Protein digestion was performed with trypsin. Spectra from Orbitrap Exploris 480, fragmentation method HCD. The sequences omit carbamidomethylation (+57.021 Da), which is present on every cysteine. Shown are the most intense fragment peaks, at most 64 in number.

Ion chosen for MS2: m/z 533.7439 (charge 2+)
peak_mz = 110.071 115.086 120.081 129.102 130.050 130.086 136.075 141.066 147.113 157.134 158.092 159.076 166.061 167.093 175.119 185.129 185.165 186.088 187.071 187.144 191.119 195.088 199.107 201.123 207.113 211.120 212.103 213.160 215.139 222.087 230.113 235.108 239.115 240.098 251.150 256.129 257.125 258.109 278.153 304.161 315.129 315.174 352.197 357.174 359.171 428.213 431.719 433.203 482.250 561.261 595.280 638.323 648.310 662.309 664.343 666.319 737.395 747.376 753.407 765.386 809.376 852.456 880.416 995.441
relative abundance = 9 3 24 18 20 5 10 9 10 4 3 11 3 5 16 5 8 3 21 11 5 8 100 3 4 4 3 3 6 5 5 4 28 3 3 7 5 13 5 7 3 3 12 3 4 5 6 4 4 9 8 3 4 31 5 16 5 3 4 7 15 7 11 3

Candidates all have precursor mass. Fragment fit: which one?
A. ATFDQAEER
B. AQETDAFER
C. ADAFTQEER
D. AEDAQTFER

C; ADAFTQEER. Matches (b and y ions) = 4 for A, 3 for B, 10 for C and 3 for D.

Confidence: 99%
Peak identities:
662.31 y5
120.08 imm(F)
187.07 b2
175.12 y1
809.38 y6
258.11 b3
159.08 a2
880.42 y7
561.26 y4
304.16 y2
230.11 a3
433.20 y3
995.44 y8
240.10 b3-H2O
158.09 y1-NH3